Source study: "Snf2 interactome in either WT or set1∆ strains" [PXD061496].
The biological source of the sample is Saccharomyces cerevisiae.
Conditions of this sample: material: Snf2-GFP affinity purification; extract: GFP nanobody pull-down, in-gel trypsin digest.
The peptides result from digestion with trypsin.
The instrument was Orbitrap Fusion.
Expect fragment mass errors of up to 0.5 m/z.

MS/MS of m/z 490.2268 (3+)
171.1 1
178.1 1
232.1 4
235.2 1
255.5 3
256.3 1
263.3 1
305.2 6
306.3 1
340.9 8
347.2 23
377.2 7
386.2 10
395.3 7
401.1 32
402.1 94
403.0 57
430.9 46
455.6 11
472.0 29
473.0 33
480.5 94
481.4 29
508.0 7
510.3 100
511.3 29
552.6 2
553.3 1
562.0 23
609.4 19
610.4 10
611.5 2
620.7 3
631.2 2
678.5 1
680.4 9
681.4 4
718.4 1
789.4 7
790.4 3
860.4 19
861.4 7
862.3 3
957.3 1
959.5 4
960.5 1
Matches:
1. REESESAAVYN[+0.9840]GR, high
Modified residues: deamidation on N11; Elemental formula: C59H93N19O25; Calculated mass: 1467.6590 Da; Intensity explained: 57%; Protein match: Transcription regulatory protein SNF2 (SNF2, P22082); Residues: 1337-1349; Species: Saccharomyces cerevisiae; Residues the ladder does not order: R1-S6, G12-R13
Peak identities: {"y2": 232.1, "y3": 347.2, "y4": 510.3, "y5": 609.4, "y5++": 305.2, "y6": 680.4, "y6++": 340.9, "b6": 718.4, "b7": 789.4, "b7++": 395.3, "b8": 860.4, "b8++": 430.9, "b9": 959.5, "b9++": 480.5, "b10++": 562.0, "b7-H2O++": 386.2, "y4 13C": 511.3, "y5 13C": 610.4, "y6 13C": 681.4, "b7 13C": 790.4, "b8 13C": 861.4, "b9 13C": 960.5}